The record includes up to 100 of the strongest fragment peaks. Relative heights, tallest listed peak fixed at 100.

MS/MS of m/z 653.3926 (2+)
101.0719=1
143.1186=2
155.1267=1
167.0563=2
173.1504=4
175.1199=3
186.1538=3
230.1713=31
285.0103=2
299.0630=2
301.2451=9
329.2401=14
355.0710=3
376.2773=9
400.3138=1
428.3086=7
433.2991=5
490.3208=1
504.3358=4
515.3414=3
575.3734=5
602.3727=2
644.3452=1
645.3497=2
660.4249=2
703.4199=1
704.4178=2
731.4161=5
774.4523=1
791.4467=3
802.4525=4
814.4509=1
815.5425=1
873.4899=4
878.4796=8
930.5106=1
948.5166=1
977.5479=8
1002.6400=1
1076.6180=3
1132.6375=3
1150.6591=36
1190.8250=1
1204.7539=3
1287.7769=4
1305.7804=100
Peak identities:
- y1 +K[TMT6plex], 376.2773
- y2 +G, 433.2991
- y3 +A, 504.3358
- y4 +A, 575.3734
- y5 +E, 704.4178
- y6 +S, 791.4467
- y7 +S, 878.4796
- y8 +V, 977.5479
- b1 +[TMT6plex]-V, 329.2401
- b2 +V, 428.3086
- b3 +S, 515.3414
- b4 +S, 602.3727
- b5 +E, 731.4161
- b6 +A, 802.4525
- b7 +A, 873.4899
- b8 +G, 930.5106
- a1, 301.2451
- a2, 400.3138
- a5, 703.4199
- p, 1305.7804
- intact tag, 230.1713
Rank 1: [TMT6plex]-VVSSEAAGK[TMT6plex]
Est. probability: 99%
Mods: a TMT 6/10/11-plex tag on the N-terminus and a TMT 6/10/11-plex tag on K9
Elemental formula: C51[13C]8H102N12[15N]2O18
Precursor error: +0.1 ppm
Explained intensity: 73%
Protein: Acyl-CoA dehydrogenase (H16_A1067, Q0KCR3)
Precursor neutral mass: 1304.771 Da
Order not fixed by the main ion series: none

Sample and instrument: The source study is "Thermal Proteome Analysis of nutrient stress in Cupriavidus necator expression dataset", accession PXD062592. The sample derives from Cupriavidus necator H16. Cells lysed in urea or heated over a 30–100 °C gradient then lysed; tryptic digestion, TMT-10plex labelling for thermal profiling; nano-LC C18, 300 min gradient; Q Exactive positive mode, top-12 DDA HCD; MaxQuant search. The peptides result from digestion with trypsin. Instrument = Q Exactive. These are deconvoluted peaks, so an ion of higher charge, the precursor included, can appear at its 1+ m/z.